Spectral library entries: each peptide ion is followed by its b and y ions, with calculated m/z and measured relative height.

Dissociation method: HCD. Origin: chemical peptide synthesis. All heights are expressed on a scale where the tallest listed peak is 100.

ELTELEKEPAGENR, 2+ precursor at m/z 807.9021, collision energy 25
175.12 → 6 = y1
243.13 → 12 = b2
289.16 → 20 = y2
344.18 → 11 = b3
473.22 → 23 = b4
475.23 → 5 = y4
546.26 → 5 = y5
571.79 → 9 = y10++
586.31 → 15 = b5
636.31 → 17 = y11++
643.32 → 100 = y6
686.84 → 53 = y12++
715.35 → 20 = b6
743.38 → 17 = y13++
772.36 → 53 = y7
843.45 → 9 = b7
900.45 → 47 = y8
972.49 → 44 = b8
1029.50 → 45 = y9
1142.58 → 18 = y10
1271.62 → 5 = y11
1326.64 → 8 = b12
1372.67 → 6 = y12
1440.69 → 3 = b13

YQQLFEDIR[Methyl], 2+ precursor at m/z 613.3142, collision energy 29
189.13 → 8 = y1
292.13 → 63 = b2
302.22 → 66 = y2
347.18 → 3 = y5++
403.72 → 1 = y6++
417.25 → 10 = y3
420.19 → 26 = b3
467.75 → 1 = y7++
531.78 → 2 = y8++
533.27 → 6 = b4
546.29 → 18 = y4
680.34 → 1 = b5
693.36 → 59 = y5
806.44 → 53 = y6
934.50 → 100 = y7
1062.56 → 2 = y8

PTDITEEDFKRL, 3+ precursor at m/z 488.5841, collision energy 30
132.10 → 51 = y1
199.11 → 24 = b2
282.19 → 53 = y4++
288.20 → 17 = y2
314.13 → 30 = b3
339.70 → 10 = y5++
404.22 → 13 = y6++
416.30 → 25 = y3
427.22 → 14 = b4
468.74 → 7 = y7++
519.27 → 57 = y8++
528.27 → 8 = b5
563.37 → 26 = y4
575.81 → 36 = y9++
633.32 → 71 = y10++
678.39 → 32 = y5
683.85 → 100 = y11++
807.44 → 36 = y6
901.38 → 6 = b8
936.48 → 33 = y7
1037.53 → 48 = y8
1150.61 → 6 = y9

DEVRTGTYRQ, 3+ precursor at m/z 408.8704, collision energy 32
147.08 → 11 = y1
245.08 → 11 = b2
303.18 → 9 = y2
441.23 → 24 = y7++
466.24 → 25 = y3
490.77 → 100 = y8++
500.25 → 2 = b4
555.29 → 17 = y9++
567.29 → 10 = y4
624.31 → 10 = y5
658.32 → 3 = b6
725.36 → 15 = y6

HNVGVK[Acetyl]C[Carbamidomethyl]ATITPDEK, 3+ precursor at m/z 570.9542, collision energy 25
147.11 → 4 = y1
244.62 → 1 = y4++
252.11 → 11 = b2
276.16 → 20 = y2
295.15 → 1 = y5++
339.19 → 81 = b6++
351.18 → 8 = b3
351.69 → 3 = y6++
391.18 → 5 = y3
402.21 → 5 = y7++
408.20 → 6 = b4
419.21 → 20 = b7++
437.73 → 1 = y8++
454.72 → 14 = b8++
488.24 → 64 = y4
505.25 → 33 = b9++
507.27 → 52 = b5
517.74 → 12 = y9++
561.79 → 5 = b10++
589.28 → 85 = y5
602.80 → 18 = y10++
612.31 → 10 = b11++
677.37 → 70 = b6
702.37 → 63 = y6
803.41 → 100 = y7
837.40 → 23 = b7
874.45 → 51 = y8
908.44 → 21 = b8
1009.49 → 12 = b9
1034.48 → 46 = y9
1122.57 → 1 = b10

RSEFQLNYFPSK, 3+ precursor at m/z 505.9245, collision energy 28
147.11 → 5 = y1
234.14 → 8 = y2
244.14 → 3 = b2
260.63 → 3 = b4++
321.17 → 1 = y5++
324.66 → 13 = b5++
331.20 → 78 = y3
373.18 → 43 = b3
378.19 → 2 = y6++
381.20 → 3 = b6++
434.73 → 2 = y7++
438.22 → 2 = b7++
478.27 → 29 = y4
519.75 → 7 = b8++
520.25 → 65 = b4
641.33 → 33 = y5
648.31 → 100 = b5
755.37 → 56 = y6
761.39 → 18 = b6
868.46 → 29 = y7
875.44 → 13 = b7
1038.50 → 4 = b8

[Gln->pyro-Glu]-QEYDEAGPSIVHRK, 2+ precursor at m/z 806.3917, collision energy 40
147.11 → 13 = y1
241.08 → 17 = b2
303.21 → 34 = y2
404.15 → 40 = b3
418.76 → 15 = y7++
440.27 → 59 = y3
447.27 → 14 = y8++
482.79 → 6 = y9++
519.17 → 57 = b4
539.34 → 61 = y4
648.21 → 11 = b5
652.43 → 22 = y5
719.25 → 3 = b6
739.46 → 30 = y6
776.27 → 4 = b7
836.51 → 69 = y7
893.53 → 100 = y8
964.57 → 51 = y9
1093.61 → 14 = y10
1208.64 → 7 = y11

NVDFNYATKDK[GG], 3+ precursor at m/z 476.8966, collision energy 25
214.12 → 39 = b2
261.16 → 26 = y1
303.17 → 5 = y4++
329.15 → 10 = b3
376.18 → 16 = y2
420.22 → 16 = y6++
504.28 → 19 = y3
550.77 → 9 = y8++
590.26 → 19 = b5
605.33 → 100 = y4
608.29 → 23 = y9++
657.82 → 42 = y10++
676.36 → 81 = y5
753.32 → 17 = b6
839.43 → 52 = y6
953.47 → 30 = y7

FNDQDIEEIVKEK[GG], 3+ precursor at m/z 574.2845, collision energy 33
261.16 → 18 = y1
262.12 → 27 = b2
377.15 → 19 = b3
390.20 → 20 = y2
505.20 → 12 = b4
518.29 → 73 = y3
617.36 → 100 = y4
620.23 → 55 = b5
730.45 → 38 = y5
730.85 → 3 = b12++
733.32 → 13 = b6
859.49 → 36 = y6
862.36 → 12 = b7
988.53 → 27 = y7
991.40 → 12 = b8
1101.61 → 6 = y8
1216.64 → 5 = y9